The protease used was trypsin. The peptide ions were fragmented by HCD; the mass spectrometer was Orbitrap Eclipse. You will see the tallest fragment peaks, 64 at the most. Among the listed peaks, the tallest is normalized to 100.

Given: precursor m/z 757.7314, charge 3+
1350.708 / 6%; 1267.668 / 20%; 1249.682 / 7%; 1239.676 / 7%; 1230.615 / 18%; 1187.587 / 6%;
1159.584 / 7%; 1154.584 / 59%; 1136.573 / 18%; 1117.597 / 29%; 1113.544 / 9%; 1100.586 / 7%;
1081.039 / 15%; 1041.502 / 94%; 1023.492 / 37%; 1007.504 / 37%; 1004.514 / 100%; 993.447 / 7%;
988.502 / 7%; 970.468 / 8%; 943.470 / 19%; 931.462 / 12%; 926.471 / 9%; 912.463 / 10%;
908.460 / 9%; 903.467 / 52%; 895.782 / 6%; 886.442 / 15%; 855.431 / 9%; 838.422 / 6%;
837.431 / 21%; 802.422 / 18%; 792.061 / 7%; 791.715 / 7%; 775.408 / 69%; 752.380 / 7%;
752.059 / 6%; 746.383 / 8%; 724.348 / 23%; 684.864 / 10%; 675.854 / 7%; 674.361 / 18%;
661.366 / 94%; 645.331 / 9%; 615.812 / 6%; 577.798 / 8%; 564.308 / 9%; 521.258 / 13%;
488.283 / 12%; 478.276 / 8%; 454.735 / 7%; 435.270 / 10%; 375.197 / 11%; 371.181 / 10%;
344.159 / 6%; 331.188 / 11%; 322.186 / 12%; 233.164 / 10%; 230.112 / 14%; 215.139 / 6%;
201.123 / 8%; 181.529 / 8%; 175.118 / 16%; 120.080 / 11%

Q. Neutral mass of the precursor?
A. Neutral mass = 3 × (m/z − 1.00728) = 2270.172 Da.

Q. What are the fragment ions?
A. y1 +R at 175.118 | y2 +F at 322.186 | y3 +L at 435.270 | y4 +E at 564.308 | y5 +P at 661.366 | y5++ at 331.188 | y6 +N at 775.408 | y7 +Q at 903.467 | y8 +T at 1004.514 | y9 +L at 1117.597 | b7 at 855.431 | b8 +A at 926.471 | b9 +D at 1041.502 | b9++ at 521.258 | b10 +L at 1154.584 | b10++ at 577.798 | b11 +L at 1267.668 | b12++ +T at 684.864 | y7-NH3 at 886.442 | b4-H2O at 478.276 | b6-H2O at 724.348 | b7-H2O at 837.431 | b8-H2O at 908.460 | b8-H2O++ at 454.735 | b9-H2O at 1023.492 | b10-H2O at 1136.573 | b12-H2O at 1350.708 | b12-H2O++ at 675.854 | a11 at 1239.676 | parent-NH3+++ at 752.059 | LT internal at 215.139 | TQ internal at 230.112 | TQN internal at 344.159 | F immonium at 120.080

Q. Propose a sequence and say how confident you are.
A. EPLRMDLADLLTQNPELFR
Estimated probability: 99%
Apparently also in the isolation window: LFQLNREVDDLEQWIAER (3+, m/z 758.72): y3 at 375.197 | y4 at 488.283 | y5 at 674.361 | y6 at 802.422 | y7 at 931.462 | b10 at 1230.615